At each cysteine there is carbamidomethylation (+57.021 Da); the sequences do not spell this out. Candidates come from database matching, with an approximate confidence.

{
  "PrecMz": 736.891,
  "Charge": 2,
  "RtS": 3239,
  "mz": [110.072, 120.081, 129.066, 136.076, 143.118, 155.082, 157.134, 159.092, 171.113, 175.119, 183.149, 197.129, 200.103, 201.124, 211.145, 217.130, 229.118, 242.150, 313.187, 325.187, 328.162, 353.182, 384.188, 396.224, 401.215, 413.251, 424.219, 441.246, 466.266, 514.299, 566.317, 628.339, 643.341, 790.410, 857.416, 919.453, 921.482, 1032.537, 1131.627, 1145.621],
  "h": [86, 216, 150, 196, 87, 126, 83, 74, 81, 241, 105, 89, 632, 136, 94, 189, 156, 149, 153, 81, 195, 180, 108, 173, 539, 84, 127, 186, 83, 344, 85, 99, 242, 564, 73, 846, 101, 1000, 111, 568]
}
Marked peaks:
y1 +R	175.119
y3 +PE	401.215
y4 +L	514.299
y5 +E	643.341
y6 +F	790.410
y7 +E	919.453
y8 +L	1032.537
y9 +L	1145.621
b2 +GA	129.066
b3 +A	200.103
b4 +Q	328.162
b5 +L	441.246
y3-NH3	384.188
y10-H2O++	628.339
b5-NH3	424.219
a5	413.251
int LP-CO	183.149
int LP	211.145
int QL	242.150
int AQL	313.187
F immonium	120.081
Hits:
1) GAAQLLEFELPER | 99%
Modifications: none
Monoisotopic mass: 1471.7671 Da
Matched intensity: 75%
Source protein: Sensory histidine kinase/phosphatase NtrB (ntrB, Q0K992)
Position in protein: 189-201
Species: Cupriavidus necator
Neutral mass: 1471.767 Da

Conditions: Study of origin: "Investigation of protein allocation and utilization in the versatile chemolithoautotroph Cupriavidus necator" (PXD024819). Organism(s): Cupriavidus necator H16. Conditions of this sample: strain: H16 (DSM 428); genome: GCA_000009285.2; material: whole cells; setting: chemostat steady state; medium: minimal medium, ammonium limitation (fructose carbon source); dilution rate: 0.25 per hour. Digest: trypsin. The spectra come from Q Exactive HF, and fragmentation was by HCD.